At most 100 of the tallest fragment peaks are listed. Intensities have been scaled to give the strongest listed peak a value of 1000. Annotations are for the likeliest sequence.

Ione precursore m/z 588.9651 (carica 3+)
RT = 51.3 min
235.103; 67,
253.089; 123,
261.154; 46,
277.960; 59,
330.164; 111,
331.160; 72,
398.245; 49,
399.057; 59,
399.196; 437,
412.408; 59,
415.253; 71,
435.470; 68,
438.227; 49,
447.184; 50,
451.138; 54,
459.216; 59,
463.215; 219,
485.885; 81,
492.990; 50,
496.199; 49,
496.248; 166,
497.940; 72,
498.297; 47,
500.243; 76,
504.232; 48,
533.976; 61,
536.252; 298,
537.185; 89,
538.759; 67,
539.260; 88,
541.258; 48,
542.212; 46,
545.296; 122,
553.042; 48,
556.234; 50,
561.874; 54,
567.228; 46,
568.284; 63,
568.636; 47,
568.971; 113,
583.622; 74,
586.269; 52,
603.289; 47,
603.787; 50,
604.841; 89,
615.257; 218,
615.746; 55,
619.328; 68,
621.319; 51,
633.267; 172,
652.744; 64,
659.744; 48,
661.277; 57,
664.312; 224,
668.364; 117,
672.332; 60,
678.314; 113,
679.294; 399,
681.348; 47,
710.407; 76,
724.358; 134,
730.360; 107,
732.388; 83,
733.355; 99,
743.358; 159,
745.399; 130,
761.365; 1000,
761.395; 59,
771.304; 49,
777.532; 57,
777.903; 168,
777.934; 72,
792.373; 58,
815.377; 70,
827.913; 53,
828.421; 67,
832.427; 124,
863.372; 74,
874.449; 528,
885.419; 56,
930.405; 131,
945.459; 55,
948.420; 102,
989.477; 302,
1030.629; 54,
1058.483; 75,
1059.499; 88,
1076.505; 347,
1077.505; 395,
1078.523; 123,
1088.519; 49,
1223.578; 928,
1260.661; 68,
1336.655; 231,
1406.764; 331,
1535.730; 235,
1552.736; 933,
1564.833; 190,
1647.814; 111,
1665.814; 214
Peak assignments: 399.196 y3 +HDK; 536.252 y4 +H; 664.312 y5 +Q; 761.365 y6 +P; 874.449 y7 +L; 989.477 y8 +D; 1076.505 y9 +S; 538.759 y9++; 1223.578 y10 +F; 1336.655 y11 +L; 733.355 y12++ +E; 1552.736 y13 +S; 1665.814 y14 +I; 743.358 y6-H2O; 603.289 y10-H2O++; 1647.814 y14-H2O; 330.164 internal ISE; 463.215 internal LFSD; 615.257 internal PQHHD; 539.260 y9++ 13C; 603.787 y10-H2O++ 13C; 1077.505 y9 13C
Proposed peptides:
1. VISELFSDLPQHHDK [99%]
Chemical formula: C79H121N21O25 | Calculated mass: 1763.8842 Da | Error: -6.1 ppm | Bonds covered: 12 of 14 | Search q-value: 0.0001 | Source protein: Vitronectin a (vtna, A0A8C9YRG2) | Location: 353-367 | Residues whose order the peaks leave open: H13-K15

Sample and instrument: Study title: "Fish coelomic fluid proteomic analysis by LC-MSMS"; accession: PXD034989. Proteins were digested with trypsin. The instrument in this experiment was timsTOF Pro.